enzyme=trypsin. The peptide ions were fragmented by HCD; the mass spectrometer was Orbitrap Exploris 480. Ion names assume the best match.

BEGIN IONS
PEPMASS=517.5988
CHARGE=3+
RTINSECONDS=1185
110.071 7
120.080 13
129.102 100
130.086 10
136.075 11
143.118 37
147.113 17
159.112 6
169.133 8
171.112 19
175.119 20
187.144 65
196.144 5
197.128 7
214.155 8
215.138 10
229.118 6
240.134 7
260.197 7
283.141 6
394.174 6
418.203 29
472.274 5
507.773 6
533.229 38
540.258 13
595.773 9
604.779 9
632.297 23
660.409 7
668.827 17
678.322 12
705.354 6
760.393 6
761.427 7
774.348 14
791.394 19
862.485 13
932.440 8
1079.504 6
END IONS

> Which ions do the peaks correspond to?
175.119 (y(1)+ +R), 418.203 (y(4)+ +GAD), 533.229 (y(5)+ +D), 632.297 (y(6)+ +V), 760.393 (y(7)+ +K), 932.440 (y(9)+ +GD), 1079.504 (y(10)+ +F), 540.258 (y(10)++), 604.779 (y(11)++ +E), 668.827 (y(12)++ +K), 215.138 (b(2)+ +TL), 472.274 (b(4)+ +KE), 791.394 (b(7)+ +FGD), 595.773 (y(11)-H2O++), 197.128 (b(2)-H2O+), 187.144 (a(2)+), 120.080 (immonium F)

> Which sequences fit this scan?
  TLKEFGDKVDGADR, secure

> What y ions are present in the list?
y1, y4, y5, y6, y7, y9, y10, y11 and y12.

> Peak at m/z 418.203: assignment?
You are looking at y(4)+ at m/z 418.203, which corresponds to the last 4 residues (GADR), charge 1+.

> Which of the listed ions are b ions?
b2, b4 and b7.

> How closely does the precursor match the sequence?
The mass error is +0.6 ppm, as the calculated m/z is 517.5985.